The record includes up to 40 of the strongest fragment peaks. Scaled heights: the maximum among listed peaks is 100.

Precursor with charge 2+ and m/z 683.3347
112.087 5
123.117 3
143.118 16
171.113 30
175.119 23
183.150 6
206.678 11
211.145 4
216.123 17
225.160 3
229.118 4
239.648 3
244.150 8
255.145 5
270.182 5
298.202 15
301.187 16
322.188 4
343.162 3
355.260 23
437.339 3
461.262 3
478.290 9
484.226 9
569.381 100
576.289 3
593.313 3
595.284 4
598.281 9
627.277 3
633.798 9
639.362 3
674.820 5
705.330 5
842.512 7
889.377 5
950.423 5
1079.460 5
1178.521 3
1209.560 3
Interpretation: VAVENMEDFRR [high, 99%]
Calculated monoisotopic mass: 1364.6507 Da
Share of listed intensity explained: 38%
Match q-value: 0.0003
Observed mass: 1364.655 Da
Peak assignments:
immonium R-NH3	112.087
a2	143.118
b2	171.113
y1	175.119
b3	270.182
internal-VEN	343.162
y3-NH3	461.262
y3	478.290
y7++	484.226
y4-NH3	576.289
y4	593.313
y9++	598.281
b6-NH3	627.277
y10++	633.798
precursor-NH3++	674.820
y5-NH3	705.330
y7-NH3	950.423
y8-NH3	1079.460
y9-NH3	1178.521

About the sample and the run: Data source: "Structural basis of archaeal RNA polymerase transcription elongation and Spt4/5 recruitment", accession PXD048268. Sample source (organism): Pyrococcus furiosus. Structure-function study of archaeal RNA polymerase and Spt4/5 in Pyrococcus furiosus. Affinity purification-mass spectrometry compared His-tagged RNA polymerase (rpoD-tagged strain) pulldowns with a His-tag-only control strain to identify interacting proteins, four replicates each. Sample details: material: His-tag affinity eluate from cell lysate; genotype: His-tagged rpoD (RNA polymerase subunit D); treatment: pulldown bait: His-tagged RNA polymerase; time: 12 hours growth; medium: half-strength SME with yeast extract, peptone, pyruvate; setting: 95 °C, anaerobic. Digestion: trypsin. Analysis was carried out on Q Exactive HF.